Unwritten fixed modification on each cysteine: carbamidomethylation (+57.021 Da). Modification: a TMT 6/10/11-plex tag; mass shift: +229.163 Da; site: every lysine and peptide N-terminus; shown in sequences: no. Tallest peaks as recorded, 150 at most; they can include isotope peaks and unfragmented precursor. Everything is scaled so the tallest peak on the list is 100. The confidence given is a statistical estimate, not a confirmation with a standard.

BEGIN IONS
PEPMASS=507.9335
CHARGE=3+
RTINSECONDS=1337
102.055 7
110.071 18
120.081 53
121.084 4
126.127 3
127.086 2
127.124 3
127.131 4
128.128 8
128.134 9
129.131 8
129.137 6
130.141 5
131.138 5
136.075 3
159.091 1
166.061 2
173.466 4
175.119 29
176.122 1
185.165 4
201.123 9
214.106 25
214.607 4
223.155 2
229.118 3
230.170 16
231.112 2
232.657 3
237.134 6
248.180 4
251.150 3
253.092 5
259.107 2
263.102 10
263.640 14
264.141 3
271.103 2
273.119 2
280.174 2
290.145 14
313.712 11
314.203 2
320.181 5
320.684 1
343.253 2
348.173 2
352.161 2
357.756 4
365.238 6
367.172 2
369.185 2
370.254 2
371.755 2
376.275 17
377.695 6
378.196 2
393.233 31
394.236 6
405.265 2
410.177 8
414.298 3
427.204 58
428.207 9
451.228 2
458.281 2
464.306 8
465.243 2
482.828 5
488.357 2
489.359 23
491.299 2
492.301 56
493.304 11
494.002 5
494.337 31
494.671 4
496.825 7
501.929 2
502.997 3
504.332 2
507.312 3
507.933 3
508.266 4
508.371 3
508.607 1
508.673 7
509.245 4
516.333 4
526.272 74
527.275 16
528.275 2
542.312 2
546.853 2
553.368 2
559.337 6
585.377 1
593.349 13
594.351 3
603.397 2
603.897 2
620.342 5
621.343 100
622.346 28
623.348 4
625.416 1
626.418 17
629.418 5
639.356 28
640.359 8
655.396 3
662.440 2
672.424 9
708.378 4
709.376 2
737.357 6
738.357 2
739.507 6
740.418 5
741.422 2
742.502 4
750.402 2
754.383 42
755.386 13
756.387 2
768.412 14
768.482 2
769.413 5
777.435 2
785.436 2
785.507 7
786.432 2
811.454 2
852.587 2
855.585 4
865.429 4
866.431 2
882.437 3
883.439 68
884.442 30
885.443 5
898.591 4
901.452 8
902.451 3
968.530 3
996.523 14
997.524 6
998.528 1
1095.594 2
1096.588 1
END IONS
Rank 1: YVEFN(deam)LVHDR
Match probability: 0.99
Modifications: deamidation on N5
Molecular formula: C67[13C]4H105N16[15N]O20
Calculated mass: 1520.7826 Da
Precursor mass error: -2.6 ppm
Matched intensity: 78%
Cleavages seen: 9 of 9
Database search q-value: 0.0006
Precursor neutral mass: 1520.779 Da
Order not fixed by the main ion series: none
Labelled peaks: 621.34 -> b3, 526.27 -> y4, 883.44 -> b5, 427.20 -> y3, 492.30 -> b2, 120.08 -> imm(F), 754.38 -> y6, 393.23 -> b1, 884.44 -> b5 13C, 175.12 -> y1, 622.35 -> b3 13C, 639.36 -> y5, 214.11 -> y3^2+, 110.07 -> imm(H), 527.28 -> y4 13C, 230.17 -> intact tag, 996.52 -> b6, 768.41 -> b4, 290.15 -> y2, 263.64 -> y4^2+, 755.39 -> y6 13C, 593.35 -> a3, 493.30 -> b2 13C, 263.10 -> internal FN(deam), 428.21 -> y3 13C, 201.12 -> internal VE-28, 128.13 -> reporter ion, 640.36 -> y5 13C, 901.45 -> y7, 464.31 -> a2, 128.13 -> reporter ion, 410.18 -> y3-17, 129.13 -> reporter ion, 102.06 -> imm(E), 129.14 -> reporter ion, 365.24 -> a1, 737.36 -> y6-17, 997.52 -> b6 13C, 237.13 -> internal VH, 377.70 -> y6^2+, 394.24 -> b1 13C, 769.41 -> b4 13C, 740.42 -> a4, 885.44 -> b5 13C2, 320.18 -> y5^2+, 130.14 -> reporter ion, 131.14 -> reporter ion, 253.09 -> internal HD, 214.61 -> y3^2+ 13C, 865.43 -> b5-18, 127.13 -> reporter ion, 623.35 -> b3 13C2, 508.27 -> precursor^3+ 13C, 121.08 -> imm(F) 13C, 594.35 -> a3 13C, 902.45 -> y7 13C, 264.14 -> y4^2+ 13C, 127.12 -> reporter ion, 126.13 -> reporter ion, 229.12 -> internal VE, 136.08 -> imm(Y), 507.93 -> precursor^3+, 968.53 -> a6, 1095.59 -> b7, 273.12 -> y2-17, 378.20 -> y6^2+ 13C, 451.23 -> y7^2+, 866.43 -> b5-18 13C, 750.40 -> b4-18, 465.24 -> internal N(deam)LVH, 352.16 -> internal VHD, 756.39 -> y6 13C2, 741.42 -> a4 13C, 501.93 -> precursor-18^3+, 738.36 -> y6-17 13C, 369.19 -> y6-17^2+, 528.28 -> y4 13C2, 998.53 -> b6 13C2, 320.68 -> y5^2+ 13C, 176.12 -> y1 13C, 1096.59 -> b7 13C

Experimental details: The sample is from Thermochaetoides thermophila. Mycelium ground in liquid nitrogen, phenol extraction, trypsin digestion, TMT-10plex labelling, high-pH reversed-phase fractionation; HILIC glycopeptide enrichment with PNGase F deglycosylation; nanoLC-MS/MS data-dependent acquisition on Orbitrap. The digestion used trypsin. Spectra from Q Exactive Plus, fragmentation method HCD.